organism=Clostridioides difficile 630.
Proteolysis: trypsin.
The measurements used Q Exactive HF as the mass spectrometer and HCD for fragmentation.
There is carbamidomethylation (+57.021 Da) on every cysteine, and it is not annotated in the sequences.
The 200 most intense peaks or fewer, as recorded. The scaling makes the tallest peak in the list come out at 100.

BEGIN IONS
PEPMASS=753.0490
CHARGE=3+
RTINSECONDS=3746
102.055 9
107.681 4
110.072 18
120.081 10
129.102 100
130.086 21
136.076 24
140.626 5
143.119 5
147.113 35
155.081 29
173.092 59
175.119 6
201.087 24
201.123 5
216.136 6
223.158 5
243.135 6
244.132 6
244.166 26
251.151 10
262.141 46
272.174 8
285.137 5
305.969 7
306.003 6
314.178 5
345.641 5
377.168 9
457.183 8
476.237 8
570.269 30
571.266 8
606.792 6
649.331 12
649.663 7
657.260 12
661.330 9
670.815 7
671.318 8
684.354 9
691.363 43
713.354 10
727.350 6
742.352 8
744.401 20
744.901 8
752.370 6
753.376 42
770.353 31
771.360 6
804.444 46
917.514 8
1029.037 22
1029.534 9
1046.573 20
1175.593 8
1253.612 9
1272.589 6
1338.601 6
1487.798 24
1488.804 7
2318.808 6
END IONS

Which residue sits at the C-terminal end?
It is lysine (K).

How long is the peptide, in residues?
20 residues in total.

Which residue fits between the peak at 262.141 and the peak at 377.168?
That is a gap of 115.027, so it matches aspartate (D) (residue mass 115.027).

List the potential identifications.
* AEN(deam)GFHLPSKEEILSKVDDK | high, 95%

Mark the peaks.
102.055,imm E
110.072,imm H
120.081,imm F
129.102,y1-H2O
130.086,y1-NH3
147.113,y1
173.092,a2
201.087,b2
201.123,internal LS
216.136,internal SK
223.158,internal HL-CO
243.135,internal EI
244.132,y2-H2O
251.151,internal HL
262.141,y2
285.137,internal FH
377.168,y3
457.183,internal N(deam)GFH
476.237,y4
657.260,b6
670.815,b12 2+
671.318,b12 2+ M+1
684.354,internal PSKEEI
691.363,y6
727.350,b13 2+
742.352,a7
744.401,y13 2+
744.901,y13 2+ M+1
770.353,b7
771.360,b7 M+1
804.444,y7
917.514,y8
1029.037,y18 2+
1029.534,y18 2+ M+1
1046.573,y9
1175.593,y10
1487.798,y13
1488.804,y13 M+1

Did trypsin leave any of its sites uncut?
Yes; the enzyme missed 2, after K10 and K16.

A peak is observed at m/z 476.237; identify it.
m/z 476.237 is assigned as y4, that is, the last 4 residues (VDDK), charge 1+.

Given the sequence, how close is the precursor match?
The error is -1.0 ppm relative to the theoretical m/z of 753.0497.